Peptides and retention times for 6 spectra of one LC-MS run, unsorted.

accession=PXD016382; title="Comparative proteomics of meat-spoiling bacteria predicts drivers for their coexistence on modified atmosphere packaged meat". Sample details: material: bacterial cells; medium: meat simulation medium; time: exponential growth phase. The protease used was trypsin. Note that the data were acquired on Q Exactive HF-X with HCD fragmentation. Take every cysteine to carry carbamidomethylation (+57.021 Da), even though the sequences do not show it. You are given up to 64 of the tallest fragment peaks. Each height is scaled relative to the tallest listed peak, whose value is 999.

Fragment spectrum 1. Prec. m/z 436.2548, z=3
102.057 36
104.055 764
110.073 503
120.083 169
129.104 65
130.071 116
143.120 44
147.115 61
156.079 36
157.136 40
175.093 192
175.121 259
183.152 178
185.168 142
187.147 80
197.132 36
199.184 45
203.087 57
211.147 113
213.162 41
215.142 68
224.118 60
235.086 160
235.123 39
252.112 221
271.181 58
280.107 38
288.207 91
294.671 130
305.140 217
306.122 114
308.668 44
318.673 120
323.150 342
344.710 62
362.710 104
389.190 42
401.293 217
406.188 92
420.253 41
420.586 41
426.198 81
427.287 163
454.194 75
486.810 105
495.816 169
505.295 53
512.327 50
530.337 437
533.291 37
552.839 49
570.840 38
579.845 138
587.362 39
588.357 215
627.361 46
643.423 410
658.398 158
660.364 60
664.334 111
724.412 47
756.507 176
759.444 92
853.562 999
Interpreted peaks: 175.121 y1, 288.207 y2, 401.293 y3, 530.337 y4, 643.423 y5, 756.507 y6, 853.562 y7, 427.287 y7 2+, 495.816 y8 2+, 552.839 y9 2+, 588.357 y10 2+, 203.087 b2, 454.194 b4, 664.334 b6, 271.181 y2-NH3, 512.327 y4-H2O, 486.810 y8-H2O 2+, 579.845 y10-NH3 2+, 175.093 a2, 426.198 a4, 183.152 internal PL-CO, 211.147 internal PL, 224.118 internal NH-CO, 235.123 internal HP, 252.112 internal NH, 323.150 internal ANH, 102.057 E immonium, 104.055 M immonium, 110.073 H immonium
Proposed peptides: {"MANHPLIELLR": "99%"}
RT: 51.3 min

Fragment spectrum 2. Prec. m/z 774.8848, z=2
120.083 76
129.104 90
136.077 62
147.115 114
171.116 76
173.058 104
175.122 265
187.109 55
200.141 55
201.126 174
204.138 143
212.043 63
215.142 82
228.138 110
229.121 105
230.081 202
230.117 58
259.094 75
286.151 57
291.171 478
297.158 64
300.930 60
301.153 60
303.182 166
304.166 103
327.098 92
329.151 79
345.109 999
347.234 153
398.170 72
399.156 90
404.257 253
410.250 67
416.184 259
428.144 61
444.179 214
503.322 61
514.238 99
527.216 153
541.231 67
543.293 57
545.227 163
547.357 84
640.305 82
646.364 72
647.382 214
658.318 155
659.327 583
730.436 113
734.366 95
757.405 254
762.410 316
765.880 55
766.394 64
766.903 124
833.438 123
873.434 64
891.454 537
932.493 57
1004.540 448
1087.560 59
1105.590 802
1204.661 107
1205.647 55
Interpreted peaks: 147.115 y1, 204.138 y2, 291.171 y3, 404.257 y4, 503.322 y5, 647.382 y7, 762.410 y8, 891.454 y9, 1004.540 y10, 1105.590 y11, 1204.661 y12, 173.058 b2, 230.081 b3, 345.109 b4, 444.179 b5, 545.227 b6, 658.318 b7, 129.104 y1-H2O, 187.109 y2-NH3, 327.098 b4-H2O, 527.216 b6-H2O, 640.305 b7-H2O, 416.184 a5, 765.880 precursor-H2O 2+, 201.126 internal VT, 215.142 internal TL, 329.151 internal GGDV
Proposed peptides: {"DGGDVTLEDGSVISGK": "99%"}
RT: 43.3 min

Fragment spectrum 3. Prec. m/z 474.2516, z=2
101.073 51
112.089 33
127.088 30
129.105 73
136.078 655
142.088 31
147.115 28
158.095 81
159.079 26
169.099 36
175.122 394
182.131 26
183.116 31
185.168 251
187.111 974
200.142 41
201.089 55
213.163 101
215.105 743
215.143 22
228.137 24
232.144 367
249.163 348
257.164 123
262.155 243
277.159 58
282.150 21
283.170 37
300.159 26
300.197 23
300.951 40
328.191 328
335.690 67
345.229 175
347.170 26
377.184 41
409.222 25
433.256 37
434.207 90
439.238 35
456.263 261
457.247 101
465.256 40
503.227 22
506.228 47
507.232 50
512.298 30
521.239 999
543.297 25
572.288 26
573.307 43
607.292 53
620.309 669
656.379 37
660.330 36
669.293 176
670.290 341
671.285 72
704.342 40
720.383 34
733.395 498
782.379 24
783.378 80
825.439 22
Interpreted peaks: 175.122 y1, 232.144 y2, 347.170 y3, 434.207 y4, 521.239 y5, 620.309 y6, 733.395 y7, 215.105 b2, 328.191 b3, 158.095 y1-NH3, 503.227 y5-H2O, 187.111 a2, 300.197 a3, 185.168 internal VL-CO, 213.163 internal VL, 112.089 R-NH3 immonium
Proposed peptides: {"DVLVSSDGR": "99%"}
Probably mixed in: YLYEDSR (2+), giving 262.155 y2, 277.159 b2, 377.184 y3, 506.228 y4, 669.293 y5, 782.379 y6
RT: 32.0 min

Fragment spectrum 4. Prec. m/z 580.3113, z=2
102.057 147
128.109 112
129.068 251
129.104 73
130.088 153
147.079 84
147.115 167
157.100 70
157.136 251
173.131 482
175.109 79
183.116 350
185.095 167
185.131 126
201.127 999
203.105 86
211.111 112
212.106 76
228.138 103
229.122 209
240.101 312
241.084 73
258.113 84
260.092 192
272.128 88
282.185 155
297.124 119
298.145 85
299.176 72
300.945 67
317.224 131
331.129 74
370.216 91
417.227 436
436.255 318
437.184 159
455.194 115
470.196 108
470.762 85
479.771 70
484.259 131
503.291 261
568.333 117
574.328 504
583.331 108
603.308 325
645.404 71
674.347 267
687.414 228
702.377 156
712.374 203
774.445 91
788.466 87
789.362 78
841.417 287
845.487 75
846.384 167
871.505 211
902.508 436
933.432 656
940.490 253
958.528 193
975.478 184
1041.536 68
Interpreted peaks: 147.115 y1, 317.224 y3, 503.291 y5, 574.328 y6, 687.414 y7, 788.466 y8, 845.487 y9, 902.508 y10, 258.113 b2, 129.104 y1-H2O, 130.088 y1-NH3, 240.101 b2-H2O, 241.084 b2-NH3, 297.124 b3-H2O, 455.194 b5-H2O, 102.057 a1
Proposed peptides: {"EQGGTIAGEGIK": "99%"}
RT: 32.0 min

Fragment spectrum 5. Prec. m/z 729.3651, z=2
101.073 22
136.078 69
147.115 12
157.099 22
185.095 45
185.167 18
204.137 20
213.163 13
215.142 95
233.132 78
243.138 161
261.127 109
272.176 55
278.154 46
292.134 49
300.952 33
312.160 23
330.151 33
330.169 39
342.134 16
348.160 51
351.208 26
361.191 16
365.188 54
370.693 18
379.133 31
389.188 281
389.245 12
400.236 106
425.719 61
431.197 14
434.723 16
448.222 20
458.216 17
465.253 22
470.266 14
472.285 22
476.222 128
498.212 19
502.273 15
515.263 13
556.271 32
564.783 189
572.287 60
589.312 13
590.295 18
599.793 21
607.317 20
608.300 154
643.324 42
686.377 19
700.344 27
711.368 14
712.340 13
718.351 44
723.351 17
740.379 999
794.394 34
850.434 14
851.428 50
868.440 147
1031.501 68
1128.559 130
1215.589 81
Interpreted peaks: 272.176 y2, 400.236 y3, 515.263 y4, 572.287 y5, 643.324 y6, 740.379 y7, 370.693 y7 2+, 868.440 y8, 434.723 y8 2+, 1031.501 y9, 1128.559 y10, 564.783 y10 2+, 1215.589 y11, 608.300 y11 2+, 243.138 b2, 330.169 b3, 590.295 b5, 718.351 b6, 723.351 y7-NH3, 850.434 y8-H2O, 425.719 y8-H2O 2+, 556.271 y10-NH3 2+, 312.160 b3-H2O, 700.344 b6-H2O, 215.142 a2, 157.099 internal SP-CO, 185.095 internal SP, 233.132 internal PY-CO, 261.127 internal PY, 292.134 internal YQ, 330.151 internal SPY-H2O, 348.160 internal SPY, 389.188 internal PYQ, 476.222 internal SPYQ, 101.073 Q immonium, 136.078 Y immonium
Proposed peptides: {"LESPYQPAGDQPR": "99%"}
RT: 35.0 min

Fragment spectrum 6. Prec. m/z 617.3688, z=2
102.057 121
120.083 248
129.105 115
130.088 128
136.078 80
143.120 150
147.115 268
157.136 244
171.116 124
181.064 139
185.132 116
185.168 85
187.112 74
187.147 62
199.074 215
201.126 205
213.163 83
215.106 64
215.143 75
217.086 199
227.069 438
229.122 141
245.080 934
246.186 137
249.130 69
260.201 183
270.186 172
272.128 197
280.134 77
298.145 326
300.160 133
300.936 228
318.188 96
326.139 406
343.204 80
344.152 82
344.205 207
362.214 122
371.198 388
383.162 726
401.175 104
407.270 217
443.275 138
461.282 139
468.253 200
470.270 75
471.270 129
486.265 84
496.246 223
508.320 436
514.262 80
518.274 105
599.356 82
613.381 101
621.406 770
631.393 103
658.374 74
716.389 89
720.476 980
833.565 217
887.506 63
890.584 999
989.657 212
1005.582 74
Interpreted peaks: 147.115 y1, 260.201 y2, 407.270 y3, 508.320 y4, 621.406 y5, 720.476 y6, 833.565 y7, 890.584 y8, 989.657 y9, 245.080 b2, 344.152 b3, 401.175 b4, 514.262 b5, 129.105 y1-H2O, 130.088 y1-NH3, 227.069 b2-H2O, 326.139 b3-H2O, 383.162 b4-H2O, 496.246 b5-H2O, 102.057 a1, 217.086 a2, 486.265 a5, 143.120 internal GL-CO, 171.116 internal GL, 185.168 internal LV-CO, 187.112 internal DV-CO, 187.147 internal LT-CO, 213.163 internal LV, 215.106 internal DV, 215.143 internal LT, 270.186 internal VGL, 272.128 internal DVG, 344.205 internal LTF-H2O, 362.214 internal LTF, 461.282 internal VLTF, 120.083 F immonium
Proposed peptides: {"EDVGLVLTFIK": "99%"}
RT: 61.4 min